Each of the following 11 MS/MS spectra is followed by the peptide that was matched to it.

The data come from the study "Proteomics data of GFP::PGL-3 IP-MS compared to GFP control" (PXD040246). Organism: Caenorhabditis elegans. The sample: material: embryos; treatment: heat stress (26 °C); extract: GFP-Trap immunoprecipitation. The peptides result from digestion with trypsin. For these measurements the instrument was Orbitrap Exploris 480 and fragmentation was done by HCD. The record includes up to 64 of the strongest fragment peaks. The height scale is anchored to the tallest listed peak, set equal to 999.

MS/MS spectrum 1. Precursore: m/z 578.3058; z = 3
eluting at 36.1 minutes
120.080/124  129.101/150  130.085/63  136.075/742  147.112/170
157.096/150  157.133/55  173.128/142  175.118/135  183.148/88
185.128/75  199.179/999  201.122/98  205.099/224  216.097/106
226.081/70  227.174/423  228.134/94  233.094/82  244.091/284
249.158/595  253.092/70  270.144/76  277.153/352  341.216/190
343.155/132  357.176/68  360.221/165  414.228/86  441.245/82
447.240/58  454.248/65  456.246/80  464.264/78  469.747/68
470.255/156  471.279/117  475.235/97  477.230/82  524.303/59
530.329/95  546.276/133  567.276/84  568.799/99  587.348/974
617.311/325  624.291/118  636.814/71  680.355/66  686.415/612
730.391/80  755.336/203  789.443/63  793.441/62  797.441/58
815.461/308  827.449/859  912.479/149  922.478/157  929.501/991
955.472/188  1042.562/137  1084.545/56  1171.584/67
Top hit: YLIATSEQPIAAYHR
Estimated confidence: high
Error: +0.7 ppm; Explained intensity: 28%; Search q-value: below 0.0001
Fragment assignments:
Y immonium 136.075
y1 175.118
a2 249.158
b2 277.153
y7++ 414.228
y8-NH3++ 469.747
y3 475.235
y4 546.276
y5 617.311
y11++ 636.814
y6 730.391
y7 827.449
y9 1084.545
y10 1171.584

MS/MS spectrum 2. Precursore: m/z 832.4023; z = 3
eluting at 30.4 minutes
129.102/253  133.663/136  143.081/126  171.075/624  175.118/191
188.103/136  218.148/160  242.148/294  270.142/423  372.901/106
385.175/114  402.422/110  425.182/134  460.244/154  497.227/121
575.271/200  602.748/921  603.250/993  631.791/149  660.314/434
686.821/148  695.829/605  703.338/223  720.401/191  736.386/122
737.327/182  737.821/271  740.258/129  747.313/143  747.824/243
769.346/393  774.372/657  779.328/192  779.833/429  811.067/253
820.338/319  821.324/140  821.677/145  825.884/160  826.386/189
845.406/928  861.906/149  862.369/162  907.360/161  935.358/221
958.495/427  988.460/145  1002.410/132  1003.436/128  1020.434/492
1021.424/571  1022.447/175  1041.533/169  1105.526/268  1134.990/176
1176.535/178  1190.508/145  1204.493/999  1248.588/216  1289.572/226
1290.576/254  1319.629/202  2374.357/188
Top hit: VKADRDESSPYAAM[+15.9949]LAAQDVADR
Estimated confidence: high
Error: +3.7 ppm; Explained intensity: 34%; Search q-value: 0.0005
Fragment assignments:
y1 175.118
y4 460.244
y5 575.271
b12++ 660.314
b13-H2O++ 686.821
b13++ 695.829
y6 703.338
b14++ 769.346
y7 774.372
precursor-CH4SO+++ 811.067
b15++ 825.884
precursor-H2O+++ 826.386
y8 845.406
y9 958.495
b9 988.460
y10-CH4SO 1041.533
y10 1105.526
b11 1248.588
b12 1319.629

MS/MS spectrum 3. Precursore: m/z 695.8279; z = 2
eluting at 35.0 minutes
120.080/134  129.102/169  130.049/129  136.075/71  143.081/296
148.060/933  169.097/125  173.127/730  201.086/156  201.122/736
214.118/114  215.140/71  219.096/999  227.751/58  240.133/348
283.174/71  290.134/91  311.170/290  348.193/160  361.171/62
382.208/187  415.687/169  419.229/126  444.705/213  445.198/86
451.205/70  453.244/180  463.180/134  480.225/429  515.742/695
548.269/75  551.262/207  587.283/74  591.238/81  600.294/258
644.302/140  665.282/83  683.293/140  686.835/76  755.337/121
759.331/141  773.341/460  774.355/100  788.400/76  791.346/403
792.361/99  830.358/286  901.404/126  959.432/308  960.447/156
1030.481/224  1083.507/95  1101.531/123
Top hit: TVFAEDGAPAAAAAE
Estimated confidence: high
Error: +0.0 ppm; Explained intensity: 66%; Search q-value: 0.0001
Fragment assignments:
F immonium 120.080
y1-H2O 130.049
internal-AA 143.081
y1 148.060
internal-AP 169.097
a2 173.127
y2-H2O 201.086
b2 201.122
internal-AAA 214.118
y2 219.096
internal-APA 240.133
y3 290.134
internal-APAA 311.170
b3 348.193
y4 361.171
internal-PAAAA 382.208
b4 419.229
internal-PAAAAA 453.244
internal-FAED 463.180
b5 548.269
y7 600.294
b8-H2O 773.341
b8 791.346
b10 959.432
b11 1030.481
b12-H2O 1083.507
b12 1101.531

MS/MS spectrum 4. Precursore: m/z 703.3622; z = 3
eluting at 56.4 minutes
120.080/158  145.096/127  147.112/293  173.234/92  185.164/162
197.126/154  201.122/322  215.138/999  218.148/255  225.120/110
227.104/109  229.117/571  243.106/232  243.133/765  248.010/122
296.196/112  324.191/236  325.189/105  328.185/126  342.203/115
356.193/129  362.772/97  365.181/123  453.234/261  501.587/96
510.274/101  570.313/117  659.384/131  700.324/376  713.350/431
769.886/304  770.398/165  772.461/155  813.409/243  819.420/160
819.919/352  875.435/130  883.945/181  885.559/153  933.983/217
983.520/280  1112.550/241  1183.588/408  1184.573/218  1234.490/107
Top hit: ELVEVINQAEGIIHDTEAK
Estimated confidence: fairly high
Error: -7.1 ppm; Explained intensity: 70%; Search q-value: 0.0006
Fragment assignments:
y1 147.112
y2-NH3 201.122
a2 215.138
y2 218.148
b2-H2O 225.120
internal-VE 229.117
internal-NQ 243.106
b2 243.133
b3-H2O 324.191
internal-VEV 328.185
b3 342.203
internal-INQ 356.193
b4-H2O 453.234
b5 570.313
y6 700.324
y13++ 713.350
y14++ 769.886
y7 813.409
y15++ 819.420
y16-NH3++ 875.435
y16++ 883.945
y9 983.520
y10 1112.550
y11 1183.588

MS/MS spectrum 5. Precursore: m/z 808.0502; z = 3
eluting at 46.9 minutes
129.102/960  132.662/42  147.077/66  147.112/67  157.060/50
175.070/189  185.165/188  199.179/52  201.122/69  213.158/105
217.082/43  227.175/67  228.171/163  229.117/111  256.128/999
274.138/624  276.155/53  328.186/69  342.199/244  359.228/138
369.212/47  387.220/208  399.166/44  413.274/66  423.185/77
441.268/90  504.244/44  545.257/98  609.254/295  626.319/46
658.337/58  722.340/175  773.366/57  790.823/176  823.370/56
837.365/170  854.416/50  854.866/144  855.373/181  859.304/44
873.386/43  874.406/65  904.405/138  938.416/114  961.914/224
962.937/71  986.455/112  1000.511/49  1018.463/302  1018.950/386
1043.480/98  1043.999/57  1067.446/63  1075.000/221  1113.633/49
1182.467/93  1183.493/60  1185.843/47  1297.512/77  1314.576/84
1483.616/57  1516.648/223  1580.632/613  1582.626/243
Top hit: SSVILDVKPWDDETDLGEM[+15.9949]EK
Estimated confidence: high
Error: +1.3 ppm; Explained intensity: 85%; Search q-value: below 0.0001
Fragment assignments:
y1-H2O 129.102
a2 147.077
y1 147.112
b2-H2O 157.060
b2 175.070
internal-VI-CO 185.165
internal-IL-CO 199.179
internal-LD-CO 201.122
internal-VI 213.158
internal-TD 217.082
internal-IL 227.175
internal-VK 228.171
internal-LD 229.117
b3-H2O 256.128
b3 274.138
y2 276.155
internal-LDV 328.186
internal-ILD 342.199
a4 359.228
b4-H2O 369.212
b4 387.220
internal-PWD 399.166
internal-SVIL 413.274
y3 423.185
internal-VILD 441.268
y5-CH4SO 545.257
y5 609.254
y6-CH4SO 658.337
y6 722.340
y7-CH4SO 773.366
y13++ 790.823
y7 837.365
y14++ 854.866
y14++ 13C 855.373
y15++ 904.405
y8 938.416
y16++ 961.914
y17-CH4SO++ 986.455
y17++ 1018.463
y9 1067.446
y18++ 1075.000
y10 1182.467
y11 1297.512
y12 1483.616
y13-CH4SO 1516.648
y13 1580.632

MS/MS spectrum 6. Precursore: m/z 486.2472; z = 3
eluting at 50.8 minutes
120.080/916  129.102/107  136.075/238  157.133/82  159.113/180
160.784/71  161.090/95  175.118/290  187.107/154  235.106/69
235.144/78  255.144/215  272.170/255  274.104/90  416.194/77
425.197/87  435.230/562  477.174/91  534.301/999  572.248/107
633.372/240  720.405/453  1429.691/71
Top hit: TSAC[+57.0215]GLFSVVYPR
Estimated confidence: high
Error: +1.2 ppm; Explained intensity: 88%; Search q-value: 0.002
Fragment assignments:
F immonium 120.080
Y immonium 136.075
internal-SV-CO 159.113
a2 161.090
y1 175.118
internal-SV 187.107
internal-FS 235.106
y2-NH3 255.144
y2 272.170
y3 435.230
b5 477.174
y4 534.301
b6-H2O 572.248
y5 633.372
y6 720.405

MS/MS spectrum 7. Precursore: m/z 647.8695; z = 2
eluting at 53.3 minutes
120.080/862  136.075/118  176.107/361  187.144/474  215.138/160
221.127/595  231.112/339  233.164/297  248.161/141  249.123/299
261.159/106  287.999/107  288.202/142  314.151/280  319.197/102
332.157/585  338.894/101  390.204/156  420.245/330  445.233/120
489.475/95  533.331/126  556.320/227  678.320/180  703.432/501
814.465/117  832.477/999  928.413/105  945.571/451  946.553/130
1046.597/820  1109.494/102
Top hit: FTTIEGLLTATK
Estimated confidence: fairly high
Error: +5.0 ppm; Explained intensity: 72%; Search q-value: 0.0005
Fragment assignments:
F immonium 120.080
internal-TI-CO 187.144
internal-TI 215.138
a2 221.127
b2-H2O 231.112
y2 248.161
b2 249.123
y3 319.197
b3-H2O 332.157
y4 420.245
y5 533.331
y7 703.432
y8-H2O 814.465
y8 832.477
y9 945.571
y10 1046.597

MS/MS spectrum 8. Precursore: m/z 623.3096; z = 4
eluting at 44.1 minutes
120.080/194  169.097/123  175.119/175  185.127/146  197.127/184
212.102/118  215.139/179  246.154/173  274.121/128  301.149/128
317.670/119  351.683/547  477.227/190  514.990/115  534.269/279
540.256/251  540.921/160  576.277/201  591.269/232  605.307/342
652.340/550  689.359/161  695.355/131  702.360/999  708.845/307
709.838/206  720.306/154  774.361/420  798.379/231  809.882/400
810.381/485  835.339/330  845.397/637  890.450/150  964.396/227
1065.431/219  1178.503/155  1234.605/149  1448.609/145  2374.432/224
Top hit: GTHGDC[+57.0215]HALRPTLMAAVPAIMDR
Estimated confidence: fairly high
Error: +0.1 ppm; Explained intensity: 55%; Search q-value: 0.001
Fragment assignments:
internal-PA 169.097
y1 175.119
internal-AL 185.127
internal-VP 197.127
internal-TL 215.139
internal-MAA 274.121
y6++ 351.683
y4 534.269
b15+++ 540.256
y5 605.307
y6 702.360
b13++ 708.845
b14++ 774.361
b15++ 809.882
b15++ 13C 810.381
b16++ 845.397

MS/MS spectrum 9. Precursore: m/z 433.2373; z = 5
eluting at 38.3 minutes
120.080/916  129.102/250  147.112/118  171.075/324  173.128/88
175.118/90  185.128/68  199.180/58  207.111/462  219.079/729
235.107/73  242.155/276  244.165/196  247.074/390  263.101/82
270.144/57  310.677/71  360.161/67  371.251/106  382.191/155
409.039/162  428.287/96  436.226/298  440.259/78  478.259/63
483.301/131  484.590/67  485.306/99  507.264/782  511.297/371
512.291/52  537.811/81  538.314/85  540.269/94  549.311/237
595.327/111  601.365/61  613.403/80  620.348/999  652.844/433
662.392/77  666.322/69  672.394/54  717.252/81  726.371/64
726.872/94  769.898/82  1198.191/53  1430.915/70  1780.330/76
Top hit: ASRPVLSFDDAFDKKPQLK
Estimated confidence: high
Error: -1.4 ppm; Explained intensity: 33%; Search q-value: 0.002
Fragment assignments:
F immonium 120.080
y1-H2O 129.102
y1 147.112
y6++ 371.251
internal-SRPV 440.259
b9-H2O++ 478.259
a5 483.301
y12+++ 484.590
y4 485.306
b5 511.297
y9++ 537.811
y9++ 13C 538.314
y10++ 595.327
y5 613.403
y11++ 652.844
y12++ 726.371
y12++ 13C 726.872
y13++ 769.898

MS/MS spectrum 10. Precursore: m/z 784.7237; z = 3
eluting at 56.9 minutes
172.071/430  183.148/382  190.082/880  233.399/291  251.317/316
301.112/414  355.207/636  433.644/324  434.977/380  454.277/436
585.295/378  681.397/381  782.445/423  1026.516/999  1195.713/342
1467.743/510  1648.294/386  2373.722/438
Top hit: DGQPLNM[+15.9949]ILDDGGDLTNLVHAK
Estimated confidence: fairly high
Error: +2.8 ppm; Explained intensity: 46%; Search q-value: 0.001
Fragment assignments:
b3 301.112
y3 355.207
y4 454.277
y6 681.397
y7 782.445
y19++ 1026.516
y14 1467.743

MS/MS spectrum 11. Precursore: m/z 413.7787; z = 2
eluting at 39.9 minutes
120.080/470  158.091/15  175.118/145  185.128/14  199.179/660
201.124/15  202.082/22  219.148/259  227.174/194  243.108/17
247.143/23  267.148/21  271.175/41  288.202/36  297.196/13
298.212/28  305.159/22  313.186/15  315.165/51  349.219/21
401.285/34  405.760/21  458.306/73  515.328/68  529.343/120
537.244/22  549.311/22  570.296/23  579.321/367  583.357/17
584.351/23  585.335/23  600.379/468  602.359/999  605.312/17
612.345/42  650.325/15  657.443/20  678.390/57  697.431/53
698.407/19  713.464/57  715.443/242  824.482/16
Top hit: LLAAGLIR
Estimated confidence: high
Error: -0.9 ppm; Explained intensity: 39%; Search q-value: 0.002
Fragment assignments:
y1-NH3 158.091
y1 175.118
a2 199.179
b2 227.174
y2-NH3 271.175
y2 288.202
b3 298.212
internal-LAAG 313.186
y3 401.285
y4 458.306
y5 529.343
y6-NH3 583.357
y6 600.379
y7 713.464